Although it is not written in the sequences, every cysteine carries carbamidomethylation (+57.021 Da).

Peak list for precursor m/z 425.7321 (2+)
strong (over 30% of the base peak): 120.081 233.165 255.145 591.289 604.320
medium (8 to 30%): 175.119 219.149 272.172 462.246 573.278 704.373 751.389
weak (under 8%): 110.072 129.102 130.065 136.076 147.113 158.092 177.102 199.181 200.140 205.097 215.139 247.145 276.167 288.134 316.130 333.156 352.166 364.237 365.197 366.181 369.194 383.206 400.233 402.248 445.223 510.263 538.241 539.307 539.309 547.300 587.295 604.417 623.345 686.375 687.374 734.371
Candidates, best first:
#1 VFGFQPR	0.99
Molecular formula: C41H59N11O9; Intensity explained: 64%; Cleavages seen: 6 of 6; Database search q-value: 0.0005; Taxon: Mus musculus; Observed mass: 849.450 Da
Assigned peaks:
- 120.081: imm. F
- 158.092: y1-NH3
- 175.119: y1
- 177.102: internal FG-CO
- 205.097: internal FG
- 219.149: a2
- 247.145: b2
- 255.145: y2-NH3
- 272.172: y2
- 276.167: a3
- 333.156: internal GFQ
- 352.166: internal FGF
- 383.206: y3-NH3
- 400.233: y3
- 547.300: y4
- 587.295: y5-NH3
- 604.320: y5
- 751.389: y6

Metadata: Biological source: Mus musculus. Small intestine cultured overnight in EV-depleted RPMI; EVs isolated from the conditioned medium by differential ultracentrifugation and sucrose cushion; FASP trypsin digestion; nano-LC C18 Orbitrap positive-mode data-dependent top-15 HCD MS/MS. Digestion enzyme: trypsin. Acquired on Q Exactive HF.